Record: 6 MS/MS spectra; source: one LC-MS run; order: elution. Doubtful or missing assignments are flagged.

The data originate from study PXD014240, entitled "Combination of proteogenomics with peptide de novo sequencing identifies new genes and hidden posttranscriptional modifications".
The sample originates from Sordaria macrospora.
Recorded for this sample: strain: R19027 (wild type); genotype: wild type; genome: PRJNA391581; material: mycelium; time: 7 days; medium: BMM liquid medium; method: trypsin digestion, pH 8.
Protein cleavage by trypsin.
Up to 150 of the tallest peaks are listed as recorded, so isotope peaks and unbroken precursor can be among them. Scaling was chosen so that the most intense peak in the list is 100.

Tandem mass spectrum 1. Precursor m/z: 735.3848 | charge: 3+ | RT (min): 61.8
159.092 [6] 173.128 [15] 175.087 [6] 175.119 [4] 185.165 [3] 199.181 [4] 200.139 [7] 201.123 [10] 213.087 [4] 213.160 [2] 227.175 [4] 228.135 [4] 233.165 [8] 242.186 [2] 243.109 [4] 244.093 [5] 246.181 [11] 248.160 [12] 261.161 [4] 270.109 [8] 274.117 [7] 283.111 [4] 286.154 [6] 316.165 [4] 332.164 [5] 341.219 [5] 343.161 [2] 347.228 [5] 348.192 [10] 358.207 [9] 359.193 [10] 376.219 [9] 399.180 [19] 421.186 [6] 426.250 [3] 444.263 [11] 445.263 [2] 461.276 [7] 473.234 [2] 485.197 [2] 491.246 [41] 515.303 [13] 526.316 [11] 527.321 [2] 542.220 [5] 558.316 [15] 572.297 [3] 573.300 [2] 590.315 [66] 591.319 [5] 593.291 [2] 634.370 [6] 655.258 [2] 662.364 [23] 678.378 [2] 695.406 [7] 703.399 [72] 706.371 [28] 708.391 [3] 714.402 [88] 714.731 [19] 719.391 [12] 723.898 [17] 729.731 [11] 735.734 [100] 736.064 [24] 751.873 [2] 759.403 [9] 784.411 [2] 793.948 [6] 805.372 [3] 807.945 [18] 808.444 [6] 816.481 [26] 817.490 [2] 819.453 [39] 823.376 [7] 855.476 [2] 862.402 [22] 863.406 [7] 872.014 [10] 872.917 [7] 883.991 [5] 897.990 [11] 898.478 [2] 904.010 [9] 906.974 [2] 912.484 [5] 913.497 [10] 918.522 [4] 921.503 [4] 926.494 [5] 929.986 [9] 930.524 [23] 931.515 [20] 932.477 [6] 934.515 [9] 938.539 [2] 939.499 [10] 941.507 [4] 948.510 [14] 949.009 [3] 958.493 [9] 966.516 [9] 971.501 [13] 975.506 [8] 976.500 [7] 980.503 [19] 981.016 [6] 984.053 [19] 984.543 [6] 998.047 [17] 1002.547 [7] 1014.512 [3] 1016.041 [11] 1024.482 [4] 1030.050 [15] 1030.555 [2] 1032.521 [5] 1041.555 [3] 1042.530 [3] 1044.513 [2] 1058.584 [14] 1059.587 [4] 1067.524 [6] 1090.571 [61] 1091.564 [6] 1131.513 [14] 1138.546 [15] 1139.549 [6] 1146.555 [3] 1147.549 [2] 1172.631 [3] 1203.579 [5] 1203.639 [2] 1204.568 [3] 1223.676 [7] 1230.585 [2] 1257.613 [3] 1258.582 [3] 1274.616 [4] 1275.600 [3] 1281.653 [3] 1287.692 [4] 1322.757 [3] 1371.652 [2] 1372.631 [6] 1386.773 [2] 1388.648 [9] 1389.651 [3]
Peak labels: y2 248.160, y3 376.219, y4 491.246, y5 590.315, y6 703.399, y7 816.481, y8 930.524, y10 1058.584, y11 1172.631, b2 242.186, b3 444.263, b4 515.303, b5 662.364, b6 719.391, b9 1032.521, b10 1146.555, b11 1203.579, b12 1274.616, b13 1388.648, y3-H2O 358.207, y3-NH3 359.193, y4-H2O 473.234, y5-H2O 572.297, y8-NH3 913.497, y10-NH3 1041.555, b3-H2O 426.250, b9-H2O 1014.512, b11-H2O++ 593.291, a5 634.370, int. NGA 243.109, int. GPD 270.109, int. NLL 341.219, int. VDQ 343.161, int. W(+15.99)AF 421.186, int. PDTNG 485.197, Imm-W 159.092, b3 iso1 445.263, y5 iso1 591.319, y7 iso1 817.490, y10 iso1 1059.587, b10 iso1 1147.549, b13 iso1 1389.651
Potential peptides: {"KIW(+15.99)AFGPDTNGANLLVDQTK": 0.70, "anything else": 0.30}
Measured neutral mass: 2203.133 Da

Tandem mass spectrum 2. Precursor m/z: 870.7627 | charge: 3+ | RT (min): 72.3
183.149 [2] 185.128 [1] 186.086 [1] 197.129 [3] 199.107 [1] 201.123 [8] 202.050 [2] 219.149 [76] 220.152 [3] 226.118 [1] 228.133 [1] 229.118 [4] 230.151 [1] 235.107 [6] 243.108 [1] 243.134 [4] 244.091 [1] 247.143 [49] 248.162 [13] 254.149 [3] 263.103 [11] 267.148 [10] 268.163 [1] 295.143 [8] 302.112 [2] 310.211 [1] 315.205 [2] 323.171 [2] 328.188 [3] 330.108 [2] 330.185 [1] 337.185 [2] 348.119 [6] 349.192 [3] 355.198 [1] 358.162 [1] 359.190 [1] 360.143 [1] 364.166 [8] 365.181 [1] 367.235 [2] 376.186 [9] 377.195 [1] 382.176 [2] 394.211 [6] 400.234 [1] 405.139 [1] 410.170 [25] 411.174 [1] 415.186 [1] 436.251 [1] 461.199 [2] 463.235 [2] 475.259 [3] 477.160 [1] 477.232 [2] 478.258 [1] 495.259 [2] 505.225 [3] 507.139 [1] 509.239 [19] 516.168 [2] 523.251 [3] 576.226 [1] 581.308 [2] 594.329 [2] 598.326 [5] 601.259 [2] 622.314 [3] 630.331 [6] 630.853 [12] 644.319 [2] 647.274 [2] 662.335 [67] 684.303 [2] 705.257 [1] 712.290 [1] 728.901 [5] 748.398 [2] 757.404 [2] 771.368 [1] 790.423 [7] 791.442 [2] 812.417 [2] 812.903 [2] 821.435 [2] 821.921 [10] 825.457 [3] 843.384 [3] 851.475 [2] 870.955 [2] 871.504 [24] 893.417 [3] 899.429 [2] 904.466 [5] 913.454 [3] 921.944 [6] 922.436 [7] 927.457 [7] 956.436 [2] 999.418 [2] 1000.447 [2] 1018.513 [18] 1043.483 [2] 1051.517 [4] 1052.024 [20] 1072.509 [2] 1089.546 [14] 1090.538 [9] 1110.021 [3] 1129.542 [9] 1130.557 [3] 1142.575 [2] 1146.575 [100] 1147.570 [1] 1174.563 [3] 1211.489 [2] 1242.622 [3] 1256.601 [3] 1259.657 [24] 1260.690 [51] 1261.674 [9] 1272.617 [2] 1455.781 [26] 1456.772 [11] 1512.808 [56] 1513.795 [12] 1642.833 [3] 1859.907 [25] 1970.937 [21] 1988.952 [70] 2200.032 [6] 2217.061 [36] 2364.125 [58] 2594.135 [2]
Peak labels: y2 248.162, y3 377.195, y6 662.335, y7 790.423, y8 904.466, y9 1018.513, y10 1089.546, y11 1146.575, y12 1259.657, y12++ 630.331, y14 1455.781, y15 1512.808, y16++ 821.435, y17 1859.907, y18 1988.952, y19++ 1051.517, y20 2217.061, y21 2364.125, b2 247.143, b3 394.211, b4 509.239, b5 622.314, y2-H2O 230.151, y3-H2O 359.190, y6-H2O 644.319, y10-NH3 1072.509, y11-NH3 1129.542, y12-NH3 1242.622, y15-NH3++ 748.398, y16-H2O++ 812.417, y16-NH3++ 812.903, y17-NH3++ 921.944, y18-H2O 1970.937, y20-NH3 2200.032, a2 219.149, a5 594.329, int. AN 186.086, int. PV 197.129, int. PT 199.107, int. DI-CO 201.123, int. DI 229.118, int. FD-CO 235.107, int. GAN 243.108, int. IE 243.134, int. GPV 254.149, int. FD 263.103, int. FF-CO 267.148, int. FF 295.143, int. PVL 310.211, int. EW(+31.99)-H2O 330.108, int. EW(+31.99) 348.119, int. DIE 358.162, int. GPVL 367.235, int. FDI 376.186, int. W(+31.99)EG 405.139, int. FFD 410.170, int. IEW(+31.99) 461.199, int. EW(+31.99)E 477.160, int. FDIE 505.225, int. FFDI 523.251, int. DIEW(+31.99) 576.226, a2 iso1 220.152, int. FFD iso1 411.174, y11 iso1 1147.570, y14 iso1 1456.772
Potential peptides: {"VFFDIEW(+31.99)EGPVLGANNKPTSETK": 0.90}
Precursor mass error: +0.5 ppm; Share of listed intensity explained: 75%; Protein: Peptidyl-prolyl cis-trans isomerase (SMACR_01404, A0A8S8ZUD7); Location: 47-69; Measured neutral mass: 2609.266 Da

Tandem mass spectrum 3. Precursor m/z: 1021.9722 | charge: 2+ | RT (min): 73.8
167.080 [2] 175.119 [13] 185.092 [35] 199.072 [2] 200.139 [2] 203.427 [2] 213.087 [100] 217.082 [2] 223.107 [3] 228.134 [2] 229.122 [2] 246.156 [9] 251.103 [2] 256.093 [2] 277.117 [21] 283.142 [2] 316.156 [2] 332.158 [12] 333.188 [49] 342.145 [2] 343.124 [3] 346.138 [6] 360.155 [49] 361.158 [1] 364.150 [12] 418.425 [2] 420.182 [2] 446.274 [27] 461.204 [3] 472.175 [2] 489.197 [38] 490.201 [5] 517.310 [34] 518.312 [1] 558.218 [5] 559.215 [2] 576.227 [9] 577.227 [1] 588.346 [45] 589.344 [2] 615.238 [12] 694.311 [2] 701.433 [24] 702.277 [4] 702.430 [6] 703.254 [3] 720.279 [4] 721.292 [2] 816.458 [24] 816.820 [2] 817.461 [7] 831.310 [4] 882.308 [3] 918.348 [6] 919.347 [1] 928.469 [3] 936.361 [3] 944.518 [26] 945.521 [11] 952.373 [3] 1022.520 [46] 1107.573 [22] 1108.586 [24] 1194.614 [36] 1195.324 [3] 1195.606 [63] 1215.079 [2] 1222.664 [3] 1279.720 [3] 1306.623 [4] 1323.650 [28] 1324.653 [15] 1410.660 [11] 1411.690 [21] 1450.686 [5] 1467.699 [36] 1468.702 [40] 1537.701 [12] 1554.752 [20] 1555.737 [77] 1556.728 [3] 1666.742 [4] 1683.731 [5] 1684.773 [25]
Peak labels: y1 175.119, y2 246.156, y3 333.188, y4 446.274, y5 517.310, y6 588.346, y7 701.433, y8 816.458, y9 944.518, y10 1107.573, y11 1194.614, y12 1323.650, y14 1467.699, y15 1554.752, b2 213.087, b3 360.155, b4 489.197, b5 576.227, b7 720.279, b9 936.361, y12-NH3 1306.623, y14-NH3 1450.686, y15-NH3 1537.701, y16-NH3 1666.742, b3-H2O 342.145, b5-H2O 558.218, b6-H2O 615.238, b7-H2O 702.277, b8-H2O 831.310, b9-H2O 918.348, a2 185.092, a3 332.158, a4 461.204, int. ES-H2O 199.072, int. ES 217.082, int. SY-CO 223.107, int. SY 251.103, int. FE 277.117, int. FES-H2O 346.138, int. FES 364.150, b3 iso1 361.158, b4 iso1 490.201, y5 iso1 518.312, b5 iso1 577.227, y8 iso1 817.461, b9-H2O iso1 919.347, y9 iso1 945.521, y10 iso1 1108.586, y12 iso1 1324.653, y14 iso1 1468.702
Potential peptides: {"(+26.02)-DAFESGSESYQDIAALSAR": 0.85, "anything else": 0.15}
Precursor mass error: +3.4 ppm; Share of listed intensity explained: 73%; Protein: Glutaminase A (SMACR_02525, A0A8S8ZQD4); Location: 350-368; Measured neutral mass: 2041.930 Da

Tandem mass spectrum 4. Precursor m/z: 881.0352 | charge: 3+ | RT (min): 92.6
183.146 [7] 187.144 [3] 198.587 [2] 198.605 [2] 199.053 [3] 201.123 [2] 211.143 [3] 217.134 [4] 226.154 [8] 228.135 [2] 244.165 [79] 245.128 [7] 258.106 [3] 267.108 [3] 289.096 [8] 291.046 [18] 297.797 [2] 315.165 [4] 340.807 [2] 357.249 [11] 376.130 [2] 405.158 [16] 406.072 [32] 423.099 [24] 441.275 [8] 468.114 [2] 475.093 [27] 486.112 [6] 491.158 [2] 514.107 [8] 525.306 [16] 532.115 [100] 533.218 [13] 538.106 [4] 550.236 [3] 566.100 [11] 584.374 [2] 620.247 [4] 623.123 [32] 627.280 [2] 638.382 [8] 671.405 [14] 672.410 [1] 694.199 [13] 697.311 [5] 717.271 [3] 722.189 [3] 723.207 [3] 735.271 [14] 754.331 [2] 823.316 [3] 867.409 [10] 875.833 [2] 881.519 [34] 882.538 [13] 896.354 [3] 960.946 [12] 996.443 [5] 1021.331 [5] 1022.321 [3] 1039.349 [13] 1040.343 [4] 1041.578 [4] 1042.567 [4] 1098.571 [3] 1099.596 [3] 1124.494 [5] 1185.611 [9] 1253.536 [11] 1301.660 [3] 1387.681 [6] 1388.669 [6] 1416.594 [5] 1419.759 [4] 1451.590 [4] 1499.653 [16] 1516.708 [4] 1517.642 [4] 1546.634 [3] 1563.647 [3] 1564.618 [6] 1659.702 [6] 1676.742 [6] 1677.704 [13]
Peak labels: y2 244.165, y3 357.249, y5 584.374, y6 671.405, y8++ 441.275, y9 1041.578, y13 1387.681, b2 291.046, b3 406.072, b4 566.100, b5 623.123, b6 722.189, y2-H2O 226.154, a4 538.106, a6 694.199, int. ISN 315.165, int. PFC(+57.02) 405.158, int. M(+15.99)DC(+57.02) 423.099, int. C(+57.02)QSD 491.158, int. PFC(+57.02)Q 533.218, int. PFC(+57.02)QS 620.247, int. PISNII 638.382, int. PFC(+57.02)QSD 735.271, y6 iso1 672.410
Potential peptides: {"C(+39.99)M(+15.99)DC(+57.02)GVPFC(+57.02)QSDSGC(+57.02)PISNIIPK": 0.90}
Precursor mass error: +1.9 ppm; Share of listed intensity explained: 42%; Protein: Glutamate synthase [NADH] (SMACR_02431, A0A8S8ZNE8); Location: 1656-1678; Measured neutral mass: 2640.084 Da

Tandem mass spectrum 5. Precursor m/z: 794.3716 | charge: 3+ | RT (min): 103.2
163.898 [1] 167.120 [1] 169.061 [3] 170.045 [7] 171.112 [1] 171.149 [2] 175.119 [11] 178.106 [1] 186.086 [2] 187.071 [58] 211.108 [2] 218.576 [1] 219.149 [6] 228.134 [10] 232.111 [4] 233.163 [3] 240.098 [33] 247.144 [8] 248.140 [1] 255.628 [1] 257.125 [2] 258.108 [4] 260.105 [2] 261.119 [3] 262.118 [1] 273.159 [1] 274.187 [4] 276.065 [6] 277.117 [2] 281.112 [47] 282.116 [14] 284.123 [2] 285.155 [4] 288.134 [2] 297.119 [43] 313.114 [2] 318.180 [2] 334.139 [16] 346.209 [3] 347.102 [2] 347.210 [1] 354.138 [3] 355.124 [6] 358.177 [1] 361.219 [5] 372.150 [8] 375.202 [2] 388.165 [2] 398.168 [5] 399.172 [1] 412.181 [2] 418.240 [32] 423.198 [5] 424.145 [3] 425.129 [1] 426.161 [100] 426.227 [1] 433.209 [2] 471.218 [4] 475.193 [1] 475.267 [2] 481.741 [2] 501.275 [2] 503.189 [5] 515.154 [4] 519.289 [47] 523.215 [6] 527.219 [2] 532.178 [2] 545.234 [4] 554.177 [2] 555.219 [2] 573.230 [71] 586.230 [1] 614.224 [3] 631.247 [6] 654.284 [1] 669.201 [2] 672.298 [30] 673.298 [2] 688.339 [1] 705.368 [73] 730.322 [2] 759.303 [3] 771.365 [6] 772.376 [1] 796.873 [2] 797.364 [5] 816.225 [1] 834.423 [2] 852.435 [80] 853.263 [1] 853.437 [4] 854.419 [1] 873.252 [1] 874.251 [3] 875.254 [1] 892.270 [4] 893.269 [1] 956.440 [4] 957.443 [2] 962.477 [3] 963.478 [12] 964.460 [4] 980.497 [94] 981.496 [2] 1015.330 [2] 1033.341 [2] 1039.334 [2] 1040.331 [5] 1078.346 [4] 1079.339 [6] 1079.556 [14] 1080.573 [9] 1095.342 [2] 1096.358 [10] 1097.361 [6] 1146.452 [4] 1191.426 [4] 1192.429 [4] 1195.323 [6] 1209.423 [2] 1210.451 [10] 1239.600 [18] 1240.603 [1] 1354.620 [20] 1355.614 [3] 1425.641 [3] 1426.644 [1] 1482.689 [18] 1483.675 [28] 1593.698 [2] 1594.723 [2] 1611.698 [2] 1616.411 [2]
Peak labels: none
Potential peptides: not identified
Measured neutral mass: 2380.093 Da

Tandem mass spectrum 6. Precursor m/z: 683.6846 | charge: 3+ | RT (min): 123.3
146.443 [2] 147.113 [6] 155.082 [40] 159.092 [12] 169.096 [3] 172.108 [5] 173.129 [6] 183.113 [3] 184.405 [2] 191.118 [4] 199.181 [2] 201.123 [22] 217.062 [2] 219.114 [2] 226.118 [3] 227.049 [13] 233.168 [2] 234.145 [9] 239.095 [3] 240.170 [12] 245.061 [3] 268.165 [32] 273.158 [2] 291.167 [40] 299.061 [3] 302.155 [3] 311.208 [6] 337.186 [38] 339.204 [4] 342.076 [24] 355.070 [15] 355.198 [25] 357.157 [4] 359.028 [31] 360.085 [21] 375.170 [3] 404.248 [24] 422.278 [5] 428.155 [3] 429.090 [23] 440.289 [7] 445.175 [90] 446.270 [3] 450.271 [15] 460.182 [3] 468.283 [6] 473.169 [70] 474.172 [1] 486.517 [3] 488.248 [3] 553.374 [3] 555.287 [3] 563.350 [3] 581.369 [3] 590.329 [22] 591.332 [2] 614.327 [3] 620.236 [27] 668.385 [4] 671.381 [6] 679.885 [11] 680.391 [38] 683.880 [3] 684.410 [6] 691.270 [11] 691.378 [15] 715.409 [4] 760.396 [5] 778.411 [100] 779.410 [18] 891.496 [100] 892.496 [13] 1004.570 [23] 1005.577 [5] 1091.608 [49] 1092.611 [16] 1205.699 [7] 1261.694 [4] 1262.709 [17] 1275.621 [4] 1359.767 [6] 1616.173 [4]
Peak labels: y1 147.113, y2 234.145, y3 291.167, y4 404.248, y5 590.329, y6 691.378, y7 778.411, y8 891.496, y9 1004.570, y10 1091.608, y12 1261.694, y13++ 679.885, y14++ 715.409, b2 245.061, b3 360.085, b4 473.169, b5 620.236, b6 691.270, y3-H2O 273.158, y6-H2O++ 337.186, y7-H2O 760.396, y13-NH3++ 671.381, b2-H2O 227.049, b3-H2O 342.076, a2 217.062, a4 445.175, int. PG 155.082, int. AP 169.096, int. LS-CO 173.129, int. LS-H2O 183.113, int. FA-CO 191.118, int. LS 201.123, int. FA 219.114, int. APG 226.118, int. PGL 268.165, int. APGL 339.204, int. PGLS 355.198, int. PGLSI 468.283, int. LSTW 488.248, int. PGLSIL 581.369, Imm-W 159.092, b4 iso1 474.172, y5 iso1 591.332, y7 iso1 779.410, y8 iso1 892.496, y9 iso1 1005.577, y10 iso1 1092.611
Potential peptides: {"C(+39.99)TDIFAPGLSILSTWIGSK": 0.75, "anything else": 0.25}
Measured neutral mass: 2048.032 Da